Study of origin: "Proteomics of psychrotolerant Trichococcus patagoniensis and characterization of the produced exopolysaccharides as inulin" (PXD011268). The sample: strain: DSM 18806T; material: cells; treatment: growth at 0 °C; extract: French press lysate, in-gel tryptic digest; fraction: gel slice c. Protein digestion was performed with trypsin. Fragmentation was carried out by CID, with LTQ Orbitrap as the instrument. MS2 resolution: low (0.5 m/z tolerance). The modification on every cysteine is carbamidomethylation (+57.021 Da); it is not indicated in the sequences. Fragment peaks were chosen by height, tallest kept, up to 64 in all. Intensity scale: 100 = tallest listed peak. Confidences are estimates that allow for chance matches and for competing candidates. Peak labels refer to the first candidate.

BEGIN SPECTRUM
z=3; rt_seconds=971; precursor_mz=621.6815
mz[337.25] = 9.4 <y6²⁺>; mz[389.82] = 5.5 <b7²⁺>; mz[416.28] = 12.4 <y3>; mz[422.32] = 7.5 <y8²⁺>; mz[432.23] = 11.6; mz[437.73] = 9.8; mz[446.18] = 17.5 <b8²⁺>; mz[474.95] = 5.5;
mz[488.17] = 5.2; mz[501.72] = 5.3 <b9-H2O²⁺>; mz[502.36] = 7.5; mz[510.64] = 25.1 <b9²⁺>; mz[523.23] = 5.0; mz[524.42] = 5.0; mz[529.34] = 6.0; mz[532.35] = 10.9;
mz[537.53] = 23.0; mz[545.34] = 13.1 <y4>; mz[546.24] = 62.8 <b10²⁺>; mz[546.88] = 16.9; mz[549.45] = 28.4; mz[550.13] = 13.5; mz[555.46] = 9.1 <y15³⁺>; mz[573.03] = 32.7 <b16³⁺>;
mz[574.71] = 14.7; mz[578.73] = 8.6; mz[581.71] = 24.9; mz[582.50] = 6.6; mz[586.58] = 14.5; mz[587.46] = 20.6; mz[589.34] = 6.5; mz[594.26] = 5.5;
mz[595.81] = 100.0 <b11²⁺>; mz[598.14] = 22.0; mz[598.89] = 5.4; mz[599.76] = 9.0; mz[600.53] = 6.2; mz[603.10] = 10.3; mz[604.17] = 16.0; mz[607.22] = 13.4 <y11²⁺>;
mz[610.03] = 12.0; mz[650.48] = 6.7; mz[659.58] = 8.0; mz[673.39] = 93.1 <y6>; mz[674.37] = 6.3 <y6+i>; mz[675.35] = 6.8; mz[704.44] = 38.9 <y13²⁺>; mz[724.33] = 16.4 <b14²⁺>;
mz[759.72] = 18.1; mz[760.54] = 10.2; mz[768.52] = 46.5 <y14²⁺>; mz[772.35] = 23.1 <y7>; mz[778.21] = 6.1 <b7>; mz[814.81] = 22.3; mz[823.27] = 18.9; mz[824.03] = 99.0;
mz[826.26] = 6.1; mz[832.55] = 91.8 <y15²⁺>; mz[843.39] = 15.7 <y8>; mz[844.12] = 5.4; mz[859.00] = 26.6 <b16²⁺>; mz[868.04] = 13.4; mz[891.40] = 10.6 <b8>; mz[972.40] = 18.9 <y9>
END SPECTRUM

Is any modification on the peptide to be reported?
None.

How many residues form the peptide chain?
17 amino acid residues.

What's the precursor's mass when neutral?
The neutral mass is 1862.023 Da, from (m/z − 1.00728) × 3.

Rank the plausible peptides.
AKQQGHQIEAVGAELRK
Probability: 99%

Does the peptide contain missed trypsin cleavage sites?
2 missed, following K2 and R16.